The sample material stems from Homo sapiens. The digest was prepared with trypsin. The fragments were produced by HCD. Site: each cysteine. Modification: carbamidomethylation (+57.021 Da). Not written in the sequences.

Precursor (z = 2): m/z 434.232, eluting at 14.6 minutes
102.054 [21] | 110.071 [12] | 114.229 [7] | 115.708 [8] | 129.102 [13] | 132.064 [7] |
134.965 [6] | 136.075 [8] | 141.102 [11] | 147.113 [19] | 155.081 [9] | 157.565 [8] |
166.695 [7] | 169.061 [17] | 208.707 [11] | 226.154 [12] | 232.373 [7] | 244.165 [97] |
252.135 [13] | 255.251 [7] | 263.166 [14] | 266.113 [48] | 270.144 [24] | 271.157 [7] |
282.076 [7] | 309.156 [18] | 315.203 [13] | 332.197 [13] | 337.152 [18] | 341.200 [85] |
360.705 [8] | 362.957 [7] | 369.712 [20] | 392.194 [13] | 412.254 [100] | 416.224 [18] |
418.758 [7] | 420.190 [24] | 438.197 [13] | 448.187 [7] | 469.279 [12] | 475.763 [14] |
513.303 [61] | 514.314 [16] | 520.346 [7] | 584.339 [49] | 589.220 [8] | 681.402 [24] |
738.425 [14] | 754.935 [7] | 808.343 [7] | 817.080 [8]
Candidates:
#1 EGPATPAPK: 99%
PTMs: none
Chemical formula: C38H62N10O13
Theoretical neutral mass: 866.4498 Da
Cleavages seen: 8 of 8
Protein match: Nascent polypeptide-associated complex subunit alpha, muscle-specific form (NACA, E9PAV3)
Observed mass: 866.449 Da
Annotation: 412.25 y4, 244.17 y2, 341.20 y7^2, 513.30 y5, 584.34 y6, 266.11 b3-H2O, 681.40 y7, 270.14 internal PAT, 102.05 a1, 369.71 y8^2, 147.11 y1, 337.15 b4-H2O, 169.06 b2-H2O, 738.43 y8, 252.14 internal PAT-H2O, 129.10 y1-H2O, 315.20 y3, 438.20 b5-H2O, 332.20 y7-H2O^2, 226.15 y2-H2O, 155.08 internal GP, 360.71 y8-H2O^2